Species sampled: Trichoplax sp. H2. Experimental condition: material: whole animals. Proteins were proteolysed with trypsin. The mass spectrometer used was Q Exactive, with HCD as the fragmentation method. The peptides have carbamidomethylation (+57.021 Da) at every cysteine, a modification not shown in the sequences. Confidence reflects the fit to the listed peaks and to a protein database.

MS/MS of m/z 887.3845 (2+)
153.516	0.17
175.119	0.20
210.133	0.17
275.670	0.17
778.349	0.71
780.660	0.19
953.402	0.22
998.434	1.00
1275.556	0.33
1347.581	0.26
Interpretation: GNAGQANYGYANSAMER
Chance of being right: 0.90
PTMs: none; Formula: C72H108N24O27S; Calculated monoisotopic mass: 1772.7536 Da; Precursor mass error: +0.5 ppm; Share of listed intensity explained: 65%; Bond coverage: 4 of 16; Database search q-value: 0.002; Precursor neutral mass: 1772.754 Da; Residues whose order the peaks leave open: G1-A6, N7-Y8, G9-Y10, A11-E16
Assigned peaks:
175.12 y1
778.35 y7
998.43 y9
1275.56 y11